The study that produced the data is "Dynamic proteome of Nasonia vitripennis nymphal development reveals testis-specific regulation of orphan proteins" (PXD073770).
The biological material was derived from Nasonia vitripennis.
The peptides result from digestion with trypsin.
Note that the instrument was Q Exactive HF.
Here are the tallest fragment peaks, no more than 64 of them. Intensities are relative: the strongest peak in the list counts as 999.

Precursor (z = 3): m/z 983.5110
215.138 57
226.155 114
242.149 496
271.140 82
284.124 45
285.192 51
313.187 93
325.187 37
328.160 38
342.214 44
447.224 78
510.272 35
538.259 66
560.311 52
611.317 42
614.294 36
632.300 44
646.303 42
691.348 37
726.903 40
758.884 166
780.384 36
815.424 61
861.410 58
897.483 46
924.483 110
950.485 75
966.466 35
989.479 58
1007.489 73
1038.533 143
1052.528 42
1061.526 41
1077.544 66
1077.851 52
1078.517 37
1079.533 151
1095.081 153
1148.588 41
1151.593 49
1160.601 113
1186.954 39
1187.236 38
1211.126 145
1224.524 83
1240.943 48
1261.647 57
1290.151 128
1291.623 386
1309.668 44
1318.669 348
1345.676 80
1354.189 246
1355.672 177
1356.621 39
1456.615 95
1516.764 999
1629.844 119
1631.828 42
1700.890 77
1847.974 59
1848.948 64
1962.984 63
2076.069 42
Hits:
1. AAVAGGTTMIIDFAIPKPDEGLLEAYER: 99%
Modified residues: none
Monoisotopic mass: 2947.5001 Da
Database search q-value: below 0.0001
Measured neutral mass: 2947.511 Da
Order not fixed by the main ion series: A1-V3, P16-K17, P18-D19, G21-L22, L23-E24, A25-R28
Peak annotations:
215.138 57 n/a
226.155 114 int. PK
242.149 496 b3
271.140 82 n/a
284.124 45 n/a
285.192 51 a4
313.187 93 b4
325.187 37 n/a
328.160 38 n/a
342.214 44 n/a
447.224 78 int. IDFA
510.272 35 b7-H2O
538.259 66 y4
560.311 52 n/a
611.317 42 b8-H2O
614.294 36 n/a
632.300 44 n/a
646.303 42 y11++
691.348 37 n/a
726.903 40 n/a
758.884 166 y13++
780.384 36 y6
815.424 61 y14++
861.410 58 n/a
897.483 46 n/a
924.483 110 y16++
950.485 75 y8
966.466 35 n/a
989.479 58 n/a
1007.489 73 n/a
1038.533 143 y18++
1052.528 42 n/a
1061.526 41 y9-H2O
1077.544 66 n/a
1077.851 52 n/a
1078.517 37 n/a
1079.533 151 y9
1095.081 153 y19++
1148.588 41 n/a
1151.593 49 y20-H2O++
1160.601 113 y20++
1186.954 39 n/a
1187.236 38 n/a
1211.126 145 y21++
1224.524 83 n/a
1240.943 48 n/a
1261.647 57 y22++
1290.151 128 y23++
1291.623 386 y11
1309.668 44 y24-H2O++
1318.669 348 y24++
1345.676 80 y25-NH3++
1354.189 246 y25++
1355.672 177 n/a
1356.621 39 n/a
1456.615 95 n/a
1516.764 999 y13
1629.844 119 y14
1631.828 42 n/a
1700.890 77 y15
1847.974 59 y16
1848.948 64 n/a
1962.984 63 y17
2076.069 42 y18